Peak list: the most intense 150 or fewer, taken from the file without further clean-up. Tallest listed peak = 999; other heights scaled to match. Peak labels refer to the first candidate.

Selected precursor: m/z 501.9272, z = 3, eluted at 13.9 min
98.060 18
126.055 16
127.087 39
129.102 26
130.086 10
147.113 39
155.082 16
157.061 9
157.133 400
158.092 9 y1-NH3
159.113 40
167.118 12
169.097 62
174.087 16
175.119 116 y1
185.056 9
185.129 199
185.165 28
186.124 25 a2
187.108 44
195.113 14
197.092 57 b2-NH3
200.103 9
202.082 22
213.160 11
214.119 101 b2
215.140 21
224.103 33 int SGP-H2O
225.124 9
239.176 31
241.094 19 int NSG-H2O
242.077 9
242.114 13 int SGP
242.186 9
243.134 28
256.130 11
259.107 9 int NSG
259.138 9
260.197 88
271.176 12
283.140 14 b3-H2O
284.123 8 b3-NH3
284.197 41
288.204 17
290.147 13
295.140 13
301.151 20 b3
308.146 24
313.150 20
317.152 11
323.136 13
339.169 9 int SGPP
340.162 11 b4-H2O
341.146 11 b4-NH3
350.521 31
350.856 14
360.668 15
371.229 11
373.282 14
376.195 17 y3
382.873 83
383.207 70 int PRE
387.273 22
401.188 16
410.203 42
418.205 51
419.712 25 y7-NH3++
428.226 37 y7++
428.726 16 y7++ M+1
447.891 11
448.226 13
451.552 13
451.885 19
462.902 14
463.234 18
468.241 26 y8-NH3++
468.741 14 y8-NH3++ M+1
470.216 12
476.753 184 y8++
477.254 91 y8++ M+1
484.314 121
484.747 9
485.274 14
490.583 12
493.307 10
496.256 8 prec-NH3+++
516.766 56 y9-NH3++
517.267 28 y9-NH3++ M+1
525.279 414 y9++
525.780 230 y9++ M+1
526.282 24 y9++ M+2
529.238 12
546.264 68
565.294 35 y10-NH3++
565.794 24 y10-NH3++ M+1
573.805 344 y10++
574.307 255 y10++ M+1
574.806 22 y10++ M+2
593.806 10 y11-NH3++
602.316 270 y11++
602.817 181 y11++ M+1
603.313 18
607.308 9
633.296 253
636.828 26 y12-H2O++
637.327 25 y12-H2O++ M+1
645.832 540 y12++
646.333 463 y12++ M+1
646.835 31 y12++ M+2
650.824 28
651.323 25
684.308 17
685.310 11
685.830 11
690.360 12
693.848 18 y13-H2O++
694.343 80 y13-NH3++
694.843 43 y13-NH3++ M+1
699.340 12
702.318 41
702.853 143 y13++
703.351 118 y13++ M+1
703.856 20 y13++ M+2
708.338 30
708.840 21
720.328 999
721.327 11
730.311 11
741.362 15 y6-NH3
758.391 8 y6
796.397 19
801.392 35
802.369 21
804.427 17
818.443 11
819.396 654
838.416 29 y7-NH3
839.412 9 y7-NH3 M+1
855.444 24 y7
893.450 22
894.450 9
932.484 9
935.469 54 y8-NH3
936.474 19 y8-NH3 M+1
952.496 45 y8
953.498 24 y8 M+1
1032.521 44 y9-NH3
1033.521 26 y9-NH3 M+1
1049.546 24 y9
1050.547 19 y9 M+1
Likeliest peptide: VNSGPPPPPRENSR
Reliability: 99%
Could also be: none
Modified residues: none
Mass error: +0.5 ppm
Matched intensity: 52%
Bond coverage: 10 of 13
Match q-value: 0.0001
Organism: Pisum sativum
Order taken from the database: P9-E11, N12-S13

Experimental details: Taxonomy: Lathyrus oleraceus. Sample conditions: material: chloroplast membrane fraction; extract: sucrose gradient membrane fraction, in-gel tryptic digest. Cleavage enzyme: trypsin. Data acquired on Orbitrap Eclipse.